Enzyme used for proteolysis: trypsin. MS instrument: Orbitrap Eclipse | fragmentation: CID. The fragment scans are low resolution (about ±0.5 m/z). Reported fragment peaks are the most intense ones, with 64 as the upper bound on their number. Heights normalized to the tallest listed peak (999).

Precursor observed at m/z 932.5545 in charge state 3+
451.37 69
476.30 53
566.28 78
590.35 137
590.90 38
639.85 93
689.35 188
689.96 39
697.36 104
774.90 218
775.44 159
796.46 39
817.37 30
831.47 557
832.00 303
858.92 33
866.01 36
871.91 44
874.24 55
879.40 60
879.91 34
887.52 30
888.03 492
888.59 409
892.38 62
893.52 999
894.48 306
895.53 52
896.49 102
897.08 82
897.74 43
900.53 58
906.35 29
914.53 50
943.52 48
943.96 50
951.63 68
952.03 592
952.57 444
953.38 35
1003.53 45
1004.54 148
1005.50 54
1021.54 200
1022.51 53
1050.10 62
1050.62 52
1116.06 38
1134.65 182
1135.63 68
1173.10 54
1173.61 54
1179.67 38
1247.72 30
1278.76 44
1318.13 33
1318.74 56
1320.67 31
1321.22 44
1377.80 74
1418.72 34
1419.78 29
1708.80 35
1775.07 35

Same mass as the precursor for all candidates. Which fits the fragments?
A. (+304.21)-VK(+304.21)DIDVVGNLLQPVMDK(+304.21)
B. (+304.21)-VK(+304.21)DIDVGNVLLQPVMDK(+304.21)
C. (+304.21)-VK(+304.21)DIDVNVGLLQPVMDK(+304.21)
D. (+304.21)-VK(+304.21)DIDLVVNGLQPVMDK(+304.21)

(+304.21)-VK(+304.21)DIDVVGNLLQPVMDK(+304.21), choice A.

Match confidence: 99%
Fragment annotation:
m/z 893.52: y5
m/z 952.03: b12^2
m/z 831.47: b10^2
m/z 888.03: b11^2
m/z 894.48: y5+i
m/z 774.90: b9^2
m/z 1021.54: y6
m/z 689.35: b7^2
m/z 1134.65: y7
m/z 1004.54: y6-NH3
m/z 590.35: b5^2
m/z 697.36: y3
m/z 639.85: b6^2
m/z 566.28: y2
m/z 1377.80: b7
m/z 451.37: y1
m/z 1135.63: y7+i
m/z 951.63: b3
m/z 1050.10: b14^2
m/z 1005.50: y6-NH3+i
m/z 1173.10: b16^2
m/z 476.30: b3^2
m/z 1022.51: y6+i
m/z 1003.53: y6-H2O
m/z 1278.76: b6
m/z 796.46: y4
m/z 1179.67: b5
m/z 1775.07: b11
m/z 1418.72: y10
m/z 1247.72: y8
m/z 1419.78: y10+i